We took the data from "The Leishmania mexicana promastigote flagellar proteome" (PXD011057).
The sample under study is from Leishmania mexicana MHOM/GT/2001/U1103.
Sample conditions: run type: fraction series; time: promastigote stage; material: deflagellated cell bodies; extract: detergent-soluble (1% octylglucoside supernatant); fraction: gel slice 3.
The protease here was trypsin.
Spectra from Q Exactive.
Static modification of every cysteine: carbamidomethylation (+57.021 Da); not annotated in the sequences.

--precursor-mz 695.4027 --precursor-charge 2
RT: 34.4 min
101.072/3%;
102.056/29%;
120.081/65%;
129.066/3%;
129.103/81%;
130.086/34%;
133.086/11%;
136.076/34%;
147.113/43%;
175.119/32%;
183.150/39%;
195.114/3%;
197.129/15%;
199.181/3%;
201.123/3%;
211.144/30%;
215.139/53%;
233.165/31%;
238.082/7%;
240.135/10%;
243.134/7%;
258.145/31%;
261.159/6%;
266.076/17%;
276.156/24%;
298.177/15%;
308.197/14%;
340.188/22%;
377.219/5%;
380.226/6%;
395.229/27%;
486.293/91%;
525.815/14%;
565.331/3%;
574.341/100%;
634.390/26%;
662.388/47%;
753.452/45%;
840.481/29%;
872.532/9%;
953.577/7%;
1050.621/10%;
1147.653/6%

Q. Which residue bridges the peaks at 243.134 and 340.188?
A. The residue matching the gap of 97.054 is proline (P), residue mass 97.053.

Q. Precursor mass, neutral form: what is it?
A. 1388.791 Da, from (m/z − 1.00728) × 2.

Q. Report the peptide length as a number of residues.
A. Number of residues: 13.

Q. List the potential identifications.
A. EIPPLSPGIPLEK 0.99

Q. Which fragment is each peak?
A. 574.341 -> y11++; 486.293 -> y4; 129.103 -> y1-H2O; 215.139 -> a2; 753.452 -> y7; 147.113 -> y1; 183.150 -> IP-CO internal; 130.086 -> y1-NH3; 258.145 -> y2-H2O; 211.144 -> IP internal; 102.056 -> a1; 840.481 -> y8; 395.229 -> PPLS internal; 276.156 -> y2; 340.188 -> b3; 298.177 -> PLS internal; 525.815 -> y10++; 308.197 -> IPP internal; 1050.621 -> y10; 243.134 -> b2; 953.577 -> y9; 201.123 -> LS internal; 565.331 -> y11-H2O++; 195.114 -> PP internal